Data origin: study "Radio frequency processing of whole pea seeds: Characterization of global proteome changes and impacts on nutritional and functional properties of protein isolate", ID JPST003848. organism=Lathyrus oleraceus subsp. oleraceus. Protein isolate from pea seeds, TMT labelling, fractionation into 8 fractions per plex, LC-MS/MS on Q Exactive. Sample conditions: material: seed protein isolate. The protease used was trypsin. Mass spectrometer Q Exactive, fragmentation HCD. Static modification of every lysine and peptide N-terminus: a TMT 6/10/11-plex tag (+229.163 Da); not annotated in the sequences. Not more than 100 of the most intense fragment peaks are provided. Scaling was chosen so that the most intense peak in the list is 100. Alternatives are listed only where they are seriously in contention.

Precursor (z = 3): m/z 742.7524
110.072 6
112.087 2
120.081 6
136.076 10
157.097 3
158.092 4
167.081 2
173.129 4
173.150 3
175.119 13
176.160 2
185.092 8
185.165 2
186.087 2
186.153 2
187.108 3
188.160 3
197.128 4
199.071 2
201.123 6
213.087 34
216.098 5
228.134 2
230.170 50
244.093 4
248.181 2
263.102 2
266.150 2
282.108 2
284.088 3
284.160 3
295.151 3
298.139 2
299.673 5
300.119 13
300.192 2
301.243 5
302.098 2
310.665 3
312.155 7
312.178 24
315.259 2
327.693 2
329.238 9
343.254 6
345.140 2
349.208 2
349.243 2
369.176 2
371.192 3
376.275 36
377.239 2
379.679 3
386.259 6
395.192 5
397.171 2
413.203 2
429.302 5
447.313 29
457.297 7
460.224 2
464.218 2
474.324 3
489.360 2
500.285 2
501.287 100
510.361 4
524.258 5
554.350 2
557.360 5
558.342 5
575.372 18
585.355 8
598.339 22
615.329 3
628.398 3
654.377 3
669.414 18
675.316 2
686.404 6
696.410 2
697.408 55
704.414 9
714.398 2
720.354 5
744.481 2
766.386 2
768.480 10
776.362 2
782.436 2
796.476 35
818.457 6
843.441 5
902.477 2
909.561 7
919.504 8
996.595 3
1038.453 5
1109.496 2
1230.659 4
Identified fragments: 157.10 (internal-SP-28); 167.08 (internal-SP-18); 173.13 (internal-IS-28); 185.09 (internal-SP); 197.13 (internal-PV); 201.12 (internal-IS); 213.09 (internal-DP); 216.10 (internal-TN); 230.17 (intact tag); 244.09 (internal-NE); 282.11 (internal-SPD-18); 300.12 (internal-SPD); 300.19 (internal-VIS); 301.24 (a1); 312.16 (internal-DPV); 329.24 (b1); 345.14 (internal-TNE); 369.18 (internal-GDPV); 376.28 (y1); 386.26 (b2); 413.20 (internal-ISPD); 429.30 (y2-18); 447.31 (y2); 501.29 (b3); 557.36 (y3-18); 558.34 (y3-17); 575.37 (y3); 598.34 (b4); 669.41 (a5); 686.40 (y4-18); 697.41 (b5); 704.41 (y4); 768.48 (a6); 796.48 (b6); 818.46 (y5); 902.48 (y6-17); 909.56 (b7); 919.50 (y6); 996.60 (b8); 1230.66 (y9)
Candidate: VGDPVVISPDVTNEQAK (confidence 99%)
Calculated monoisotopic mass: 2225.2309 Da; Precursor mass error: +2.0 ppm; Share of listed intensity explained: 72%; Bonds covered: 14 of 16; Residues the ladder does not order: P9-V11